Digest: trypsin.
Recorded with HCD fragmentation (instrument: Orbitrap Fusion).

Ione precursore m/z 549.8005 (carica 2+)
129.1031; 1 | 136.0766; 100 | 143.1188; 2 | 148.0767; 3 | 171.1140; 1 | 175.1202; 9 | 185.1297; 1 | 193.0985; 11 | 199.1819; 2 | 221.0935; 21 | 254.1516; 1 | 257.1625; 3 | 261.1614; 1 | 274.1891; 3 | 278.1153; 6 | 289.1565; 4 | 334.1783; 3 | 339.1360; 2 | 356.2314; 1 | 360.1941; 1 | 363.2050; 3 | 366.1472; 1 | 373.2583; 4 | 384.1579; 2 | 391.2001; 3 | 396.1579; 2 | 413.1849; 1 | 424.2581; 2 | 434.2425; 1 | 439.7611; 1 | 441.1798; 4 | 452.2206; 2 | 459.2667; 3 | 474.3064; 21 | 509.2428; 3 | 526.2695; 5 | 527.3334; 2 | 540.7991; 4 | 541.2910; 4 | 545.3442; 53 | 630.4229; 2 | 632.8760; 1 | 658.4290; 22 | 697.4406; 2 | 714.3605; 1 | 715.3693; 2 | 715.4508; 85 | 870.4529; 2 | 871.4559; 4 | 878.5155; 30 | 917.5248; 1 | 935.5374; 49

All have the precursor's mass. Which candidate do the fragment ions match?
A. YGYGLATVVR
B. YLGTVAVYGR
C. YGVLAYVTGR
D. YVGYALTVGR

A

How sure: confident
Peak identities:
y1+: 175.1202
y2+: 274.1891
y3+: 373.2583
y4+: 474.3064
y5+: 545.3442
y6+: 658.4290
y7+: 715.4508
y8+: 878.5155
y8++: 439.7611
y9+: 935.5374
b2+: 221.0935
b3+: 384.1579
b4+: 441.1798
y2-NH3+: 257.1625
y3-NH3+: 356.2314
y5-H2O+: 527.3334
y7-H2O+: 697.4406
y9-H2O+: 917.5248
y9-H2O++: 459.2667
b3-H2O+: 366.1472
a2+: 193.0985
a4+: 413.1849
p-H2O++: 540.7991
p-NH3++: 541.2910
internal GL-CO: 143.1188
internal GL: 171.1140
internal LA: 185.1297
internal GYG: 278.1153
internal YGL: 334.1783
internal GYGL: 391.2001
imm(Y): 136.0766